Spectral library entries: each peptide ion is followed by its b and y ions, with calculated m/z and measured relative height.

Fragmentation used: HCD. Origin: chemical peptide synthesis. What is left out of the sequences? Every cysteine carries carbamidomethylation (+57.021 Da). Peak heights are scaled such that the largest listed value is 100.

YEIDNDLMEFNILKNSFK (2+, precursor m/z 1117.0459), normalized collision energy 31
[
  147.113  9 "y1"
  293.113  100 "b2"
  294.181  13 "y2"
  381.213  21 "y3"
  406.197  12 "b3"
  495.256  44 "y4"
  521.224  14 "b4"
  623.351  45 "y5"
  635.267  9 "b5"
  736.435  38 "y6"
  742.403  7 "y12 2+"
  750.294  25 "b6"
  849.519  9 "y7"
  856.937  16 "y14 2+"
  863.378  8 "b7"
  914.451  12 "y15 2+"
  963.562  26 "y8"
  970.993  24 "y16 2+"
  994.419  2 "b8"
  1035.514  2 "y17 2+"
  1110.631  35 "y9"
  1123.461  2 "b9"
  1239.673  33 "y10"
  1270.530  2 "b10"
  1370.714  32 "y11"
  1483.798  12 "y12"
  1497.657  2 "b12"
  1712.868  2 "y14"
]

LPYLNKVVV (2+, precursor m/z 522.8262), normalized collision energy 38
[
  118.086  54 "y1"
  211.144  75 "b2"
  217.155  100 "y2"
  374.207  95 "b3"
  414.753  5 "b7 2+"
  444.318  22 "y4"
  466.284  38 "y8 2+"
  487.292  17 "b4"
  558.361  23 "y5"
  601.334  59 "b5"
  671.445  28 "y6"
  729.429  56 "b6"
  828.498  32 "b7"
  834.508  26 "y7"
  931.561  6 "y8"
]

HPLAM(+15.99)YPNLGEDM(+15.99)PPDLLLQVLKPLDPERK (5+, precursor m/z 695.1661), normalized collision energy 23
[
  147.113  5 "y1"
  235.119  5 "b2"
  265.158  17 "y4 2+"
  283.641  8 "b5 2+"
  365.173  4 "b6 2+"
  413.699  4 "b7 2+"
  419.240  5 "b4"
  427.740  4 "y7 2+"
  470.721  21 "b8 2+"
  479.293  6 "y12 3+"
  491.788  3 "y8 2+"
  527.263  35 "b9 2+"
  529.309  14 "y4"
  548.330  6 "y9 2+"
  555.774  10 "b10 2+"
  566.276  26 "b5"
  597.864  7 "y10 2+"
  620.295  7 "b11 2+"
  625.375  8 "y16 3+"
  657.726  100 "y17 3+"
  661.893  19 "y11 2+"
  677.808  13 "b12 2+"
  706.738  14 "y18 3+"
  718.435  15 "y12 2+"
  729.339  45 "b6"
  745.080  11 "y19 3+"
  751.326  6 "b13 2+"
  774.977  5 "y13 2+"
  807.102  35 "y21 3+"
  831.519  3 "y14 2+"
  844.796  9 "y22 3+"
  854.473  8 "y7"
  882.811  5 "y23 3+"
  915.161  6 "y24 3+"
  937.559  13 "y16 2+"
  940.435  23 "b8"
  986.086  35 "y17 2+"
  1053.519  6 "b9"
]

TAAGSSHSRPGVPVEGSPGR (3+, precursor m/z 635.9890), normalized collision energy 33
[
  173.092  41 "b2"
  175.119  10 "y1"
  244.129  8 "b3"
  301.151  3 "b4"
  329.193  3 "y3"
  399.709  25 "y8 2+"
  428.207  3 "b9 2+"
  473.247  12 "y5"
  505.244  3 "b11 2+"
  554.778  11 "b12 2+"
  602.289  38 "y6"
  603.305  9 "b13 2+"
  604.331  13 "y12 2+"
  612.274  5 "b7"
  647.847  16 "y13 2+"
  701.358  6 "y7"
  716.376  22 "y14 2+"
  717.360  8 "b15 2+"
  759.892  26 "y15 2+"
  798.410  22 "y8"
  803.408  21 "y16 2+"
  831.919  61 "y17 2+"
  867.438  100 "y18 2+"
  902.956  10 "y19 2+"
  1051.553  5 "y11"
  1108.549  10 "b12"
]

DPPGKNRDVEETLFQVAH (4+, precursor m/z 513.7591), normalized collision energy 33
[
  156.077  100 "y1"
  163.595  1 "y3 2+"
  213.087  7 "b2"
  227.114  21 "y2"
  227.624  1 "y4 2+"
  301.158  9 "y5 2+"
  310.140  2 "b3"
  326.182  17 "y3"
  383.204  2 "b7 2+"
  454.241  13 "y4"
  554.773  7 "b10 2+"
  601.309  21 "y5"
  619.294  8 "b11 2+"
  646.334  2 "y17 3+"
  669.818  15 "b12 2+"
  714.393  3 "y6"
  726.360  4 "b13 2+"
  1108.538  1 "b10"
]

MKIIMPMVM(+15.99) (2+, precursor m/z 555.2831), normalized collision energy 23
[
  166.053  35 "y1"
  260.143  7 "b2"
  265.122  18 "y2"
  357.706  1 "b6 2+"
  373.227  7 "b3"
  396.162  3 "y3"
  423.226  1 "b7 2+"
  472.760  3 "b8 2+"
  486.311  29 "b4"
  493.215  100 "y4"
  617.351  64 "b5"
  624.255  39 "y5"
  714.404  2 "b6"
  737.339  3 "y6"
  845.445  14 "b7"
  850.424  5 "y7"
  944.513  32 "b8"
  978.518  1 "y8"
]

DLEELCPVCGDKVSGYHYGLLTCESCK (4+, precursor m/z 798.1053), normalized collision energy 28
[
  147.113  16 "y1"
  229.118  79 "b2"
  307.143  11 "y2"
  358.161  44 "b3"
  394.175  10 "y3"
  487.203  33 "b4"
  523.218  6 "y4"
  600.288  10 "b5"
  683.249  10 "y5"
  684.308  11 "y11 2+"
  745.327  13 "y19 3+"
  765.839  8 "y12 2+"
  794.350  6 "y13 2+"
  810.701  100 "y21 3+"
  837.866  8 "y14 2+"
  864.045  99 "y22 3+"
  887.400  10 "y15 2+"
  897.380  18 "y7"
  901.739  19 "y23 3+"
  944.753  16 "y24 3+"
  951.448  16 "y16 2+"
  987.768  15 "y25 3+"
  1037.472  17 "y18 2+"
  1067.486  54 "y9"
  1117.487  40 "y19 2+"
  1167.022  8 "y20 2+"
  1215.548  78 "y21 2+"
  1230.549  28 "y10"
  1901.888  5 "y16"
]